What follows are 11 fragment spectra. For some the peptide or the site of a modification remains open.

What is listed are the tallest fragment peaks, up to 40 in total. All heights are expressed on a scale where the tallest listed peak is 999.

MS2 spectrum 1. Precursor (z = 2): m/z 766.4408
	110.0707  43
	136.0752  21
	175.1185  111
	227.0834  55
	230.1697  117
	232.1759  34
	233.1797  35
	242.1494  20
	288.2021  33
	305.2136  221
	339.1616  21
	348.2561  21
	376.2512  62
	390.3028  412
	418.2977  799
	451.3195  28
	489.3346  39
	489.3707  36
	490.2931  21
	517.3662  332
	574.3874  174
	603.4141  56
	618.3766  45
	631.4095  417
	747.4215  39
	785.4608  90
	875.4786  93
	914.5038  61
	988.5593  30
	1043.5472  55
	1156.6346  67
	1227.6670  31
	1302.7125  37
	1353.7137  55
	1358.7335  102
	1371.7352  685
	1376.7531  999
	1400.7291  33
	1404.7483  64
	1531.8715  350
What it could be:
#1 (tmtpro)-ALEEQLQQIR: 90%
Elemental formula: C60[13C]7H115N17[15N]2O21
Precursor error: -1.3 ppm
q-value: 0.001
Annotation:
175.1185	y1
288.2021	y2
305.2136	tag ion
348.2561	a1
376.2512	b1
489.3346	b2
618.3766	b3
747.4215	b4
785.4608	y6
875.4786	b5
914.5038	y7
988.5593	b6
1043.5472	y8
1156.6346	y9
1531.8715	prec

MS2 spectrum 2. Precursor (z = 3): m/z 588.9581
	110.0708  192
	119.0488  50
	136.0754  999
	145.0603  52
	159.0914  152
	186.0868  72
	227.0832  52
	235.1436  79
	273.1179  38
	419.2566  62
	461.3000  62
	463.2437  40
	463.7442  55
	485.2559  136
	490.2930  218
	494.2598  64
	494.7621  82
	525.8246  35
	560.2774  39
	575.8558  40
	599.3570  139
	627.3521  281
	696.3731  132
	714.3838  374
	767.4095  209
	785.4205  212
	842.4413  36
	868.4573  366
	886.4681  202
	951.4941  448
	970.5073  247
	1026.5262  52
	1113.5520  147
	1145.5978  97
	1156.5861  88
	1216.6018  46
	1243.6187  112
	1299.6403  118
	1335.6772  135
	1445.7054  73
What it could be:
#1 (tmtpro)-GGEDGGREGGRGEAR via the M+1 peak: 35%
#2 (tmtpro)-AGGNTRWAWEEPS: 5%
More than one sequence is compatible with the scan.
Annotation (top candidate):
419.2566	b2
485.2559	y9-H2O^2+
494.2598	y9^2+
494.7621	y9^2+ iso1
560.2774	b9^2+
1026.5262	y10-H2O
1216.6018	y12

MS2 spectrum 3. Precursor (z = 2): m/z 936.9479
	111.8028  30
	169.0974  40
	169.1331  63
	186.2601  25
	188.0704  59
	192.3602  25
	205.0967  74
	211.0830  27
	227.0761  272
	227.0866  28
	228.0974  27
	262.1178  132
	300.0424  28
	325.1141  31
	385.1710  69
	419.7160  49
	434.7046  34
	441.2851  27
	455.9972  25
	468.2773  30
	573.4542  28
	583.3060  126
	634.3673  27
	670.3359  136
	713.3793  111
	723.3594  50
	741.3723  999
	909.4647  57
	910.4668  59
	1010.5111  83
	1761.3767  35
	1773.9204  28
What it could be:
#1 (tmtpro)-YDSAPATDGSGTALGW: 99%
Elemental formula: C76[13C]7H122N18[15N]2O29
Precursor error: -2.6 ppm
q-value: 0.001
Annotation:
169.0974	int AP
205.0967	y1
262.1178	y2
385.1710	int PATD
468.2773	b1
583.3060	b2
670.3359	b3
713.3793	a4
723.3594	b4-H2O
741.3723	b4
909.4647	b6
910.4668	b6 iso1
1010.5111	b7

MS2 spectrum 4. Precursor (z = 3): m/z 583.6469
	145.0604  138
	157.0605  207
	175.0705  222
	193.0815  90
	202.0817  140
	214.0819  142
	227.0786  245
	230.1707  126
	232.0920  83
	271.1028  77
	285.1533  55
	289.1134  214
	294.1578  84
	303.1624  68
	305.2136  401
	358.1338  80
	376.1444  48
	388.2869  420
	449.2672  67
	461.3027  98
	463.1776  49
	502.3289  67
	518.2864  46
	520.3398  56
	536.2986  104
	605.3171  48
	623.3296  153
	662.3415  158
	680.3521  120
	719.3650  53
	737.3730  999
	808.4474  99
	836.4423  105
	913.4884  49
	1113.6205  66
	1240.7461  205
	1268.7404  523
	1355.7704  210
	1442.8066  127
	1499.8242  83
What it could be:
#1 (tmtpro)-GSSSGGVK(tmtpro)SSGGSS: 99%
Elemental formula: C58[13C]14H123N17[15N]4O28
Precursor error: -0.5 ppm
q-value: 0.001
Annotation:
145.0604	int SG
175.0705	y2-H2O
193.0815	y2
202.0817	int SGG
232.0920	y3-H2O
289.1134	y4-H2O
305.2136	tag ion
376.1444	y5-H2O
449.2672	b2
463.1776	y6-H2O
502.3289	int K(tmtpro)S-H2O
518.2864	b3-H2O
520.3398	int K(tmtpro)S
536.2986	b3
605.3171	b4-H2O
623.3296	b4
662.3415	b5-H2O
680.3521	b5
719.3650	b6-H2O
737.3730	b6
808.4474	a7
836.4423	b7
913.4884	y7
1240.7461	a8
1268.7404	b8
1355.7704	b9
1442.8066	b10
1499.8242	b11

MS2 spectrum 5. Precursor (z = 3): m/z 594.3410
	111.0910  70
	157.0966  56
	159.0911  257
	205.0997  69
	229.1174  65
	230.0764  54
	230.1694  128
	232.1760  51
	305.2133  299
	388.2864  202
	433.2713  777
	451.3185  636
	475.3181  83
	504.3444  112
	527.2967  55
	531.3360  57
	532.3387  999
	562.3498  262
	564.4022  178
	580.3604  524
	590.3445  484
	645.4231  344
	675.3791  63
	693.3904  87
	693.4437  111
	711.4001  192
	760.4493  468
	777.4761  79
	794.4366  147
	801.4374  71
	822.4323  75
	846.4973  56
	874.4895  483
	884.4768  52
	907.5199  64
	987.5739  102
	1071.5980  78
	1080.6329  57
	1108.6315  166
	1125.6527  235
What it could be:
#1 (tmtpro)-QVLDNLT(-h2o)MEK(tmtpro): 85%
Elemental formula: C66[13C]14H135N15[15N]4O23S
Precursor error: -2.1 ppm
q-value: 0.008
Annotation:
229.1174	int LD
230.0764	int DN
305.2133	tag ion
433.2713	b1
451.3185	y1
504.3444	a2
532.3387	b2
562.3498	y2-H2O
580.3604	y2
645.4231	b3
693.3904	y3-H2O
711.4001	y3
760.4493	b4
794.4366	y4
846.4973	a5
874.4895	b5
907.5199	y5
987.5739	b6

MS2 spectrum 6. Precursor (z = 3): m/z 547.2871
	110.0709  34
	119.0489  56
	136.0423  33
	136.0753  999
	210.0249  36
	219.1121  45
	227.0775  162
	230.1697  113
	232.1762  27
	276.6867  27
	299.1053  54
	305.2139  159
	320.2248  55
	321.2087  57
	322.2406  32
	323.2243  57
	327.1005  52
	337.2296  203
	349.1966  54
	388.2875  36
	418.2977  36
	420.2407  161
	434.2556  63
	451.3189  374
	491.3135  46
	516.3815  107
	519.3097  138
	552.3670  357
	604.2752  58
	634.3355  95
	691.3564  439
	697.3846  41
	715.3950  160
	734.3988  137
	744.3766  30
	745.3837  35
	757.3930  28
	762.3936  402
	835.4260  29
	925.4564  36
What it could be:
#1 (tmtpro)-DVDGAYM(ox)N(deam)K(tmtpro) via the M+2 peak: 80%
#2 (tmtpro)-DVDGAYM(ox)NK(tmtpro) via the M+3 peak: 10%
The extra dalton could be deamidation or an isotope peak.
Annotation (top candidate):
136.0753	imm(Y)
305.2139	tag ion
420.2407	b1
451.3189	y1
491.3135	a2
519.3097	b2
634.3355	b3
691.3564	b4
734.3988	a5
744.3766	b5-H2O
745.3837	b5-H2O iso1
762.3936	b5
925.4564	b6

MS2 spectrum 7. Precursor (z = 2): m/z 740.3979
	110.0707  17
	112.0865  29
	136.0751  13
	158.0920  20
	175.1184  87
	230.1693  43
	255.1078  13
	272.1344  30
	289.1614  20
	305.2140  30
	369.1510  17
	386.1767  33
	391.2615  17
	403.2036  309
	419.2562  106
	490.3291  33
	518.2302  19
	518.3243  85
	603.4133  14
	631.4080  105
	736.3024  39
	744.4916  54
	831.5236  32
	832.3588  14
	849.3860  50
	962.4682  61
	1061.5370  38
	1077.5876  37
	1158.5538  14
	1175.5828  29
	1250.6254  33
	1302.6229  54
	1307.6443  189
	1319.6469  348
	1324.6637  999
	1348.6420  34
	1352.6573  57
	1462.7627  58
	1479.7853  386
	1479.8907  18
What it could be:
#1 (tmtpro)-NVILSMDNNR: 99%
Elemental formula: C55[13C]7H107N17[15N]2O20S
Precursor error: -1.6 ppm
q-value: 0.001
Annotation:
112.0865	imm(R-NH3)
158.0920	y1-NH3
175.1184	y1
272.1344	y2-NH3
289.1614	y2
305.2140	tag ion
386.1767	y3-NH3
391.2615	a1
403.2036	y3
419.2562	b1
490.3291	a2
518.2302	y4
518.3243	b2
603.4133	a3
631.4080	b3
736.3024	y6
744.4916	b4
831.5236	b5
832.3588	y7-NH3
849.3860	y7
962.4682	y8
1061.5370	y9
1077.5876	b7
1479.7853	prec

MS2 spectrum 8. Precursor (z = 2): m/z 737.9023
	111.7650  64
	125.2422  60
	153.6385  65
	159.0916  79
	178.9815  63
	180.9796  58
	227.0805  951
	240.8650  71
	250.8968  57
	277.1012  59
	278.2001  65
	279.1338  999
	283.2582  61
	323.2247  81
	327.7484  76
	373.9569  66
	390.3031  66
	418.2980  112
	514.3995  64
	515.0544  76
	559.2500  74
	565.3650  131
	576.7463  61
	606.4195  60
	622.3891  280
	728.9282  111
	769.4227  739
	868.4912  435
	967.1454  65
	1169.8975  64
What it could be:
#1 (tmtpro)-LFGM(ox)VLGSAPY: 99%
Elemental formula: C63[13C]7H108N12[15N]2O18S
Precursor error: +2.6 ppm
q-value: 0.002
Annotation:
279.1338	y2
390.3031	a1
418.2980	b1
565.3650	b2
622.3891	b3
769.4227	b4
868.4912	b5

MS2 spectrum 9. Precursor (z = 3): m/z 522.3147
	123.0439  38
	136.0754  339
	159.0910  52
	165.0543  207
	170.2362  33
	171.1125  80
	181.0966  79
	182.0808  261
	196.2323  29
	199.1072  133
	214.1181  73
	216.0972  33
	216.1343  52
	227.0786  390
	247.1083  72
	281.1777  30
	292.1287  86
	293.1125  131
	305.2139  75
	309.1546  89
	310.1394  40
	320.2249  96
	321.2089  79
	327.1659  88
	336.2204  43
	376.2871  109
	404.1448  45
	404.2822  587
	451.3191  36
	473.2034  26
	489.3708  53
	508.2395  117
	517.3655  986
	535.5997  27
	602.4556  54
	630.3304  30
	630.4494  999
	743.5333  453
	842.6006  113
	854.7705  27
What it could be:
#1 (tmtpro)-VIILVNTPTQY: 99%
Elemental formula: C67[13C]7H122N14[15N]2O20
Precursor error: +1.7 ppm
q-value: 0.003
Annotation:
136.0754	imm(Y)
171.1125	int TP-CO
181.0966	int TP-H2O
182.0808	y1
199.1072	int TP
214.1181	int VN
216.0972	int NT
292.1287	y2-H2O
293.1125	y2-NH3
305.2139	tag ion
309.1546	int PTQ-H2O
310.1394	y2
327.1659	int PTQ
376.2871	a1
404.2822	b1
489.3708	a2
508.2395	y4
517.3655	b2
602.4556	a3
630.4494	b3
743.5333	b4
842.6006	b5

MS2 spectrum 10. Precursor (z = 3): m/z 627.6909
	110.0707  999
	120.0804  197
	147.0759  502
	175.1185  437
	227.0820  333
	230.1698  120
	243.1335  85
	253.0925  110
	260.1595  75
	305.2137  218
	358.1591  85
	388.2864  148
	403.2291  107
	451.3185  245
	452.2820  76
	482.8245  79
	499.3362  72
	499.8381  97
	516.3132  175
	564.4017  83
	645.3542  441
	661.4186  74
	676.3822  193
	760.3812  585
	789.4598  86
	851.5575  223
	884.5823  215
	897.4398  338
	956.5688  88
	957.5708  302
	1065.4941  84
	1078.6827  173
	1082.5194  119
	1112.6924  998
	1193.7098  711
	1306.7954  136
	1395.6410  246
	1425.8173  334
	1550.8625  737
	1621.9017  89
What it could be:
#1 (tmtpro)-NK(tmtpro)LNDLEDALQ: 99%
Elemental formula: C69[13C]14H139N17[15N]4O27
Precursor error: +0.4 ppm
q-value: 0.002
Annotation:
147.0759	y1
243.1335	y2-NH3
260.1595	y2
305.2137	tag ion
358.1591	int DLE
482.8245	b3^2+
851.5575	b2
1078.6827	b4
1193.7098	b5
1306.7954	b6
1550.8625	b8
1621.9017	b9

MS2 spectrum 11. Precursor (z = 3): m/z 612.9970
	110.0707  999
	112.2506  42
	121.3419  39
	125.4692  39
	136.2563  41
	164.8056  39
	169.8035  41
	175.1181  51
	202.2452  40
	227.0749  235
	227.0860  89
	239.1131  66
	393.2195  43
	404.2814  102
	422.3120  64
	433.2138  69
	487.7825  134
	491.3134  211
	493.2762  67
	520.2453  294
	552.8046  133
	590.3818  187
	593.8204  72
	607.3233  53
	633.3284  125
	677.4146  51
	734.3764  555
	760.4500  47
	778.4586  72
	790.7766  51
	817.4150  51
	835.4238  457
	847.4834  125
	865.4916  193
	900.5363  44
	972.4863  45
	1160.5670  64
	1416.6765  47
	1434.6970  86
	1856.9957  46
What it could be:
#1 (tmtpro)-VSVSTSHTTISGGGSR: 99%
Elemental formula: C69[13C]7H130N22[15N]2O28
Precursor error: +1.6 ppm
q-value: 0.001
Annotation:
110.0707	imm(H)
175.1181	y1
239.1131	int HT
404.2814	b1
433.2138	y5
491.3134	b2
520.2453	y6
590.3818	b3
593.8204	b9-H2O^2+
607.3233	prec-NH3^3+
633.3284	y7
677.4146	b4
734.3764	y8
760.4500	b5-H2O
778.4586	b5
817.4150	y9-H2O
835.4238	y9
847.4834	b6-H2O
865.4916	b6
972.4863	y10
1160.5670	y12
1416.6765	y15-NH3

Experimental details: This one is from Rattus norvegicus. Photo-proximity labeling with antibody-conjugated flavin photocatalysts was used in live primary rat neurons to biotinylate and recover proteins near the GluA1 subunit of AMPA receptors. Enriched proteins were quantified by TMT multiplexed proteomics to find interactors, leading to a calcium sensor involved in homeostatic plasticity. Digest: trypsin. The peptides were measured on Orbitrap Exploris 480. Note that fragments of known charge are reported as if singly charged.